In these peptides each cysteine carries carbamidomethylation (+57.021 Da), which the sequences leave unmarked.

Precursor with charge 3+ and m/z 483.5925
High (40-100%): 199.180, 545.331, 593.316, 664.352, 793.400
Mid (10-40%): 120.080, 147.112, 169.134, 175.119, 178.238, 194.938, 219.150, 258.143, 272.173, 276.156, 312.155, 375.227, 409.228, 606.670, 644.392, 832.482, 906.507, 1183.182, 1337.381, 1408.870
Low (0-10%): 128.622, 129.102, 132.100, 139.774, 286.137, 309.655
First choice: ADVFATEAVGIVEK
Match confidence: 0.90
Chemical formula: C65H105N15O22 | Calculated monoisotopic mass: 1447.7559 Da | Explained intensity: 34% | Bonds covered: 6 of 13 | Residues the ladder does not order: A1-V3, F4-A8, G10-I11
Fragment ions: 147.11 = y(1), 276.16 = y(2), 375.23 = y(3), 545.33 = y(5), 644.39 = y(6), 286.14 = b(3), 129.10 = y(1)-H2O, 258.14 = a(3), 120.08 = imm(F)

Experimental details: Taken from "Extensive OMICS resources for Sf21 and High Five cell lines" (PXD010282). Species in the dataset: Spodoptera frugiperda and Trichoplusia ni. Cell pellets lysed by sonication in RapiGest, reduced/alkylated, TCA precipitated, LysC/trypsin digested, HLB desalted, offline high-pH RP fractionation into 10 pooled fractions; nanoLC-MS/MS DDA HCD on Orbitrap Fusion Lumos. Cleavage enzyme: trypsin. Peaks come from MaxQuant's processed lists, in which most multiply charged fragments are given as 1+.